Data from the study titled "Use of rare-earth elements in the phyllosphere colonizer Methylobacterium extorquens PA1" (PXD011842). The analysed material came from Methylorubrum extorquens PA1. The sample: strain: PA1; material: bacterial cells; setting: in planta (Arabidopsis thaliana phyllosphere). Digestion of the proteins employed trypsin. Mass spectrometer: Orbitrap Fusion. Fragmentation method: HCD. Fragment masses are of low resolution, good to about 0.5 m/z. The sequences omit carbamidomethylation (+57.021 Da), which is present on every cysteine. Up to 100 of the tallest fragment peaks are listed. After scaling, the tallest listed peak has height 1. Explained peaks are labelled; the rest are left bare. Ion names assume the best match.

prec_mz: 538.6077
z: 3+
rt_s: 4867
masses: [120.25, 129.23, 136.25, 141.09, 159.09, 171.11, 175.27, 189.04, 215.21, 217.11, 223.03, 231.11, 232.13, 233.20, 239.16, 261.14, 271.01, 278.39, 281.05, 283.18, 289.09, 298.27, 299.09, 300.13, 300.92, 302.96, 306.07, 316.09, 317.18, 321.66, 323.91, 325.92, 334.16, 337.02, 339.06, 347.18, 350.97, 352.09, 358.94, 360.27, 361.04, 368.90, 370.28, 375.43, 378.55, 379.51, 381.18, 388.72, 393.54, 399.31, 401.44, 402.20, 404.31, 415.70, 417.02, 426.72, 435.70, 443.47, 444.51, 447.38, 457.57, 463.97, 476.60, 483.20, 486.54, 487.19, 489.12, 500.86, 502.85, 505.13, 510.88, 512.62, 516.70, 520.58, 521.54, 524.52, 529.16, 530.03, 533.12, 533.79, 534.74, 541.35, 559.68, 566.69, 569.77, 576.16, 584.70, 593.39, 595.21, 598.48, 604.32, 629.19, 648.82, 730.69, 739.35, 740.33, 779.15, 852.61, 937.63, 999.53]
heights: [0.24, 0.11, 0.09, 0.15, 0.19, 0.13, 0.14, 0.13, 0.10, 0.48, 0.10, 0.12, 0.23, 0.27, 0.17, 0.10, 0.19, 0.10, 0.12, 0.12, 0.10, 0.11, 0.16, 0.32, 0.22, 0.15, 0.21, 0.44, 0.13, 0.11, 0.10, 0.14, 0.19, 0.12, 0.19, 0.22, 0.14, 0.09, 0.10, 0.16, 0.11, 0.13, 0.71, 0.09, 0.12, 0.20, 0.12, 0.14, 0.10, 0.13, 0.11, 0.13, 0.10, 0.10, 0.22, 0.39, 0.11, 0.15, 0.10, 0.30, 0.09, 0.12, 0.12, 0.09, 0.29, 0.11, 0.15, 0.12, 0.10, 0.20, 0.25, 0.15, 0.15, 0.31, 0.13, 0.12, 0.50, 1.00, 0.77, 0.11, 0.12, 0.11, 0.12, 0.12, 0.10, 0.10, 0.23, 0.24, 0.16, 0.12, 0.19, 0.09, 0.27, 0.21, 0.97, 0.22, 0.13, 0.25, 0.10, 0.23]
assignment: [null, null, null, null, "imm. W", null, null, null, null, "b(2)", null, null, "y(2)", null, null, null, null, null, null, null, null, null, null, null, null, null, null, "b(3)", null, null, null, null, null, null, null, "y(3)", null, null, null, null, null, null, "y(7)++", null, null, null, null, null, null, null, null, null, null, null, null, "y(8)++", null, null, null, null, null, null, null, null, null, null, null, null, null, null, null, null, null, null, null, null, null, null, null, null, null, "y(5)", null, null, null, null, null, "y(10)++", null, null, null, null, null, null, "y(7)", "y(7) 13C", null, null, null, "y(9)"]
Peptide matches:
1) TDVLWFLPTHGDGR (0.99)
Chemical formula: C74H108N20O21
Calculated mass: 1612.7998 Da
Error: +0.9 ppm
Share of listed intensity explained: 23%
From protein: Alkanesulfonate monooxygenase (ssuD, B7KX11)
Residues: 9-22
Organism: Methylorubrum extorquens